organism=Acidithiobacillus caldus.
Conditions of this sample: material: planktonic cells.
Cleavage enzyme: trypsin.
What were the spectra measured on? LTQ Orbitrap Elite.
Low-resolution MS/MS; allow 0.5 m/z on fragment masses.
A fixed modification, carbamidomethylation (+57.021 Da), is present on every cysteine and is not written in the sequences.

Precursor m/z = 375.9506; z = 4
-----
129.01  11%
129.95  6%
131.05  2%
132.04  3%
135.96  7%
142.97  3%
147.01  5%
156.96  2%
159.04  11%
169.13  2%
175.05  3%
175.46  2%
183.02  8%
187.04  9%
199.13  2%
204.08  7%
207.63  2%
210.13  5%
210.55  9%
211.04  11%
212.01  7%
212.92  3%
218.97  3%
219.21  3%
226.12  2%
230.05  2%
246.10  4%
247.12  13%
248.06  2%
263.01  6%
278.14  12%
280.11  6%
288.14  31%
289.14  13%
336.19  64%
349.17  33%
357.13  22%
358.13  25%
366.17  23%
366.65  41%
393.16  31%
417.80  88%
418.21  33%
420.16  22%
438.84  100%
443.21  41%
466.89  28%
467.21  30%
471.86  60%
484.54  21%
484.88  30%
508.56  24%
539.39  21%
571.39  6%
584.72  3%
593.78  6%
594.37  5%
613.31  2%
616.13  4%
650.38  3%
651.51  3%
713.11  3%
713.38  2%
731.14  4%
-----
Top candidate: SVHYEDVLRSPAK
Estimated probability: 99%
Mods: none
Theoretical neutral mass: 1499.7732 Da
Explained intensity: 22%
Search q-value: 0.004
Protein: Uncharacterized protein (BAE27_01580, A0A1E7YQL0)
Species: Acidithiobacillus caldus
Matched peaks: 336.19 y_6^2; 443.21 y_8^2; 366.65 b_6^2; 357.13 b_6-H2O^2; 129.01 y_1-H2O; 159.04 a_2; 187.04 b_2; 135.96 imm Y; 593.78 b_10^2; 147.01 y_1; 616.13 b_5; 169.13 b_2-H2O